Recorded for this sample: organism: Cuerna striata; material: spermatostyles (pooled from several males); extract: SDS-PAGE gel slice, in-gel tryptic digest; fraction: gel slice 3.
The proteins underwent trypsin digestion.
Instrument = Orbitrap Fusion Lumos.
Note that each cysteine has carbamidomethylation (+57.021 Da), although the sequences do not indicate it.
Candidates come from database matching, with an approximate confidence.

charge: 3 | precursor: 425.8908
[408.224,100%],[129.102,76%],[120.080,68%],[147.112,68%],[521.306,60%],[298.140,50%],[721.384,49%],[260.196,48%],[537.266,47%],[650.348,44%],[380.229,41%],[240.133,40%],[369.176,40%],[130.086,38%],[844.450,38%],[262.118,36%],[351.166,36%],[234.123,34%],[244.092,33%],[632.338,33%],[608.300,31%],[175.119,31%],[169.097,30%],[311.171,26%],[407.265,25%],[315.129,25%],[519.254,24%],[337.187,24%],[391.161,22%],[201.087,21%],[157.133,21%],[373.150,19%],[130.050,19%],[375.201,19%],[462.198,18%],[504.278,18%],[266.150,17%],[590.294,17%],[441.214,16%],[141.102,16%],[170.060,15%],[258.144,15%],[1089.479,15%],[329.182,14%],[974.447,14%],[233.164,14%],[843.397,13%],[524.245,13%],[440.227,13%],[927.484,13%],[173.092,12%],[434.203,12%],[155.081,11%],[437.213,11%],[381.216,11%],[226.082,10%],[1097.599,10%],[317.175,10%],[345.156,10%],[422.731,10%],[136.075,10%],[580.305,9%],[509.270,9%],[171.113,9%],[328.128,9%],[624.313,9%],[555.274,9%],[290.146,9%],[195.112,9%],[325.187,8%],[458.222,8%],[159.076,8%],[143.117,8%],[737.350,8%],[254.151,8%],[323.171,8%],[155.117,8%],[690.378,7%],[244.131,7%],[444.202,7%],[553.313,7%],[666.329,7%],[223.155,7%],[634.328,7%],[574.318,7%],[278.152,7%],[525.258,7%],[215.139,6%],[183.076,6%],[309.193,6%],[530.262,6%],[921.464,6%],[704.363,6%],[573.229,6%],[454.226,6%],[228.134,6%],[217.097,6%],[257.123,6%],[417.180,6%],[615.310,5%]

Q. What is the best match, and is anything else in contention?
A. EKPAEAENFIK
Estimated confidence: confident
Other contenders: -

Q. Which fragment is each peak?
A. 408.224 [b4-H2O], 129.102 [y1-H2O], 120.080 [immonium F], 147.112 [y1], 521.306 [y4], 298.140 [PAE internal], 721.384 [y6], 260.196 [y2], 537.266 [b5-H2O], 650.348 [y5], 240.133 [b2-H2O], 369.176 [b7-H2O²⁺], 130.086 [y1-NH3], 262.118 [NF internal], 234.123 [NF-CO internal], 244.092 [EN internal], 632.338 [y5-H2O], 608.300 [b6-H2O], 169.097 [b3-H2O²⁺], 407.265 [y3], 315.129 [AEN internal], 337.187 [b3-H2O], 391.161 [ENF internal], 201.087 [AE internal], 373.150 [ENF-H2O internal], 375.201 [NFI internal], 462.198 [AENF internal], 504.278 [y4-NH3], 258.144 [b2], 173.092 [AE-CO internal], 226.082 [EN-H2O internal], 555.274 [b5], 737.350 [b7-H2O], 183.076 [AE-H2O internal], 921.464 [y8], 704.363 [y6-NH3]

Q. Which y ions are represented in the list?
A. y1, y2, y3, y4, y5, y6 and y8.

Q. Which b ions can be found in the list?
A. b2 and b5.

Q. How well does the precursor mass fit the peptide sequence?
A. Theoretical m/z 425.8908; mass error -0.1 ppm.